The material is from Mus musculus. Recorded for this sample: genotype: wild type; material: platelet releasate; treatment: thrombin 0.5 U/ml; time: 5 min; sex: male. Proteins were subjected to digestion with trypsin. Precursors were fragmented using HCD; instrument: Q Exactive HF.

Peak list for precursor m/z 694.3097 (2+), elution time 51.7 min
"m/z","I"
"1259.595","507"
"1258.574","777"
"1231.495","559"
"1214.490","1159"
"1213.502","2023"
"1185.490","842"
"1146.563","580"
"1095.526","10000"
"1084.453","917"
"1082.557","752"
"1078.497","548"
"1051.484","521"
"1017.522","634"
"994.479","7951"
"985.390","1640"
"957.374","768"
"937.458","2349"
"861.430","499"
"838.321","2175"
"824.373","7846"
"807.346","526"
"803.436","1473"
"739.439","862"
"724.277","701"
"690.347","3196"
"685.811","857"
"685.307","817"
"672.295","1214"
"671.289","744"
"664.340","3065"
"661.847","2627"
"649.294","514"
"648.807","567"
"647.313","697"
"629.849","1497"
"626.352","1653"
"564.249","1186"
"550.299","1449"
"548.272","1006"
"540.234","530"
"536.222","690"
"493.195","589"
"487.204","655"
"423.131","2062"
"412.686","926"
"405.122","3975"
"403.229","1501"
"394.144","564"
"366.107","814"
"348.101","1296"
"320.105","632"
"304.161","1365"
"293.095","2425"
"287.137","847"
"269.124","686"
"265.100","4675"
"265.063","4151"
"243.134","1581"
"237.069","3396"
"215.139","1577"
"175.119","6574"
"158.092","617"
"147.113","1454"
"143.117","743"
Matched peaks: nothing assigned
Ranking: no peptide assigned